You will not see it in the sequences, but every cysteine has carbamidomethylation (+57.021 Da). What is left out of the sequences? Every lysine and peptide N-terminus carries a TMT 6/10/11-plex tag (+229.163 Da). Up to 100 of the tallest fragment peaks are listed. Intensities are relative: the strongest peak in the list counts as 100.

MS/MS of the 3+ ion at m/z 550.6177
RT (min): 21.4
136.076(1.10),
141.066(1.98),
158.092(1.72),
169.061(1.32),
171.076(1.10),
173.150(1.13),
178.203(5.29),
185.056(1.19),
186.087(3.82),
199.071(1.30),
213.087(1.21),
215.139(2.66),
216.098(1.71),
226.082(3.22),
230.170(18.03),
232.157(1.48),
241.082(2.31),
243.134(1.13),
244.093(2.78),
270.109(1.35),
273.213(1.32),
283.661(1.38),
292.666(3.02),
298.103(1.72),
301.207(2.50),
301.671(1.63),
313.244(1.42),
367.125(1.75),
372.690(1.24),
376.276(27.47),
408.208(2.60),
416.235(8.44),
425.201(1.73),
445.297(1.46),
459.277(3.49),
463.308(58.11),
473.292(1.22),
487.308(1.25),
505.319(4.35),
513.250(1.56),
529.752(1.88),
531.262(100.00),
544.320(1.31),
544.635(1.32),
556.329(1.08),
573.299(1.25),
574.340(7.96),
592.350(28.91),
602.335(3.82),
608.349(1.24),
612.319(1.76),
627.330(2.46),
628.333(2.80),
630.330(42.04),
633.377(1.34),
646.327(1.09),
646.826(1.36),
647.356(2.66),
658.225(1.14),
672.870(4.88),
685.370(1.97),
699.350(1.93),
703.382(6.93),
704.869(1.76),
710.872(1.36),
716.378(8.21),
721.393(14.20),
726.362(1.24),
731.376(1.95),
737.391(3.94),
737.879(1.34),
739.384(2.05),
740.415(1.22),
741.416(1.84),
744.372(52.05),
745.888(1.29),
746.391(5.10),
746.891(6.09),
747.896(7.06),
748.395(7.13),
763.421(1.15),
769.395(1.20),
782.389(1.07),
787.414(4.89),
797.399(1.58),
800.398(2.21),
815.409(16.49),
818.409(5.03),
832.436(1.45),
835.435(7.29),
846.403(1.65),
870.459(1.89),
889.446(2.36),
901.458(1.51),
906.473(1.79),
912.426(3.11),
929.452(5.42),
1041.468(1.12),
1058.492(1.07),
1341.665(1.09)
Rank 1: ADDVNANEESK [99%]
Modifications: only the fixed ones
Chemical formula: C62[13C]8H114N16[15N]2O27
Theoretical neutral mass: 1648.8310 Da
Explained intensity: 77%
Bonds covered: 10 of 10
Organism: Mus musculus
Ions assigned: 376.28 y1, 463.31 y2, 232.16 y2++, 592.35 y3, 721.39 y4, 835.44 y5, 906.47 y6, 301.21 b1, 416.24 b2, 531.26 b3, 630.33 b4, 744.37 b5, 815.41 b6, 929.45 b7, 1058.49 b8, 445.30 y2-H2O, 574.34 y3-H2O, 703.38 y4-H2O, 818.41 y5-NH3, 889.45 y6-NH3, 513.25 b3-H2O, 612.32 b4-H2O, 726.36 b5-H2O, 797.40 b6-H2O, 912.43 b7-NH3, 1041.47 b8-NH3, 273.21 a1, 602.34 a4, 716.38 a5, 787.41 a6, 901.46 a7, 158.09 int NA-CO, 186.09 int NA, 216.10 int NE-CO, 226.08 int NE-H2O, 244.09 int NE, 230.17 cleaved tag

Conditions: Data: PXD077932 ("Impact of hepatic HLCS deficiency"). This sample is of Mus musculus origin. Sample conditions: run type: fraction series; material: liver; genotype: Hlcs floxed; time: 24 h fasted; tmt mix: eGFP-injected control and iCre-injected Hlcs liver knockout; fraction: 2. Enzyme: trypsin. Instrument and fragmentation method: Orbitrap Fusion Lumos, HCD.